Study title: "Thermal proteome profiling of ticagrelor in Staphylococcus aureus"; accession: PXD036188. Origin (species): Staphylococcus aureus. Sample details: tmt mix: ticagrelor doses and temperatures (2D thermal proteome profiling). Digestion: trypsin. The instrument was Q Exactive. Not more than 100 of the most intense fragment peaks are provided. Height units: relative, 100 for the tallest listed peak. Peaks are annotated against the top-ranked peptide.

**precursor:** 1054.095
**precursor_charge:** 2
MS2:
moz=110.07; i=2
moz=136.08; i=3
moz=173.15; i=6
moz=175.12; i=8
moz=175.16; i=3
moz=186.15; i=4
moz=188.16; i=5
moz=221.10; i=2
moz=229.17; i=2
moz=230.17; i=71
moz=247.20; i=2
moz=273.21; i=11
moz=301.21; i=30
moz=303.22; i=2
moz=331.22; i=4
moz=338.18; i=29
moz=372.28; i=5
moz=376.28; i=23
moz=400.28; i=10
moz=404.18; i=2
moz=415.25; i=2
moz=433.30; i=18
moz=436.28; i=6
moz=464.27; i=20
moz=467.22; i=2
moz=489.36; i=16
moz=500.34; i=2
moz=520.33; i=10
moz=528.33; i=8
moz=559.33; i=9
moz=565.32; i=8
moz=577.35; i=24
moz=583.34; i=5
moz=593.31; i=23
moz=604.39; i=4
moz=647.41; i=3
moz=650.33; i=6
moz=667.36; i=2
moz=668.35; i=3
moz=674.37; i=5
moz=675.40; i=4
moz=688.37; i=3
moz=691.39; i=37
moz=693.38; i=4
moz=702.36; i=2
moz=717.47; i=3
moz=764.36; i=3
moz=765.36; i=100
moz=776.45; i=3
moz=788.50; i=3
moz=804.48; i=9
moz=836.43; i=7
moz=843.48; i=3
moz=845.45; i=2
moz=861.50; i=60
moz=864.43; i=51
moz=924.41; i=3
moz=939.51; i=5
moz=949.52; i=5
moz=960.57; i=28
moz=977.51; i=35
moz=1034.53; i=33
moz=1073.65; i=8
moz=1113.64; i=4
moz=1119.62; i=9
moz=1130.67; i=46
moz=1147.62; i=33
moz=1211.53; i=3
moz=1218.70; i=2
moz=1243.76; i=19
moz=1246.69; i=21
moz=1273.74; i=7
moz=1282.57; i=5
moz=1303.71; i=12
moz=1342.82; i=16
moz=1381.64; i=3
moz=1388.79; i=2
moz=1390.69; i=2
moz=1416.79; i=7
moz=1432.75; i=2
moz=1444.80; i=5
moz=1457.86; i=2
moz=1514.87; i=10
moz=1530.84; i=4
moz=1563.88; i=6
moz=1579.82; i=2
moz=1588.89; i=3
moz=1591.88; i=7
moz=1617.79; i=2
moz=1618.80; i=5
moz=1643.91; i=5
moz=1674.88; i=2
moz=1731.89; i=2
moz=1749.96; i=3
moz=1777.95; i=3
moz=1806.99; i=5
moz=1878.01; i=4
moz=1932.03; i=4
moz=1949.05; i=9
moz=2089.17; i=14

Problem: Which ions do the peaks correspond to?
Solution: {"b5": 765.36, "tag ion": 230.17, "y7": 861.50, "b6": 864.43, "y10": 1130.67, "y5": 691.39, "b7": 977.51, "b9": 1147.62, "b8": 1034.53, "b1": 301.21, "y8": 960.57, "y4": 577.35, "b3": 593.31, "y1": 376.28, "b10": 1246.69, "b2": 464.27, "y11": 1243.76, "y2": 433.30, "y12": 1342.82, "b11": 1303.71, "a1": 273.21, "y3": 520.33, "y14": 1514.87, "a9": 1119.62, "y6": 804.48, "y9": 1073.65, "a3": 565.32, "b12": 1416.79, "a6": 836.43, "b4": 650.33, "a2": 436.28, "y15": 1643.91, "y5-NH3": 674.37, "y16": 1806.99, "a7": 949.52, "y10-NH3": 1113.64, "b13": 1530.84, "imm Y": 136.08, "y7-H2O": 843.48, "y13": 1457.86, "a10": 1218.70, "a12": 1388.79, "b15": 1674.88}

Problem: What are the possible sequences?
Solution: [TMT6plex]-AYEGDVIGLVGINGSGK[TMT6plex]
Confidence: 0.99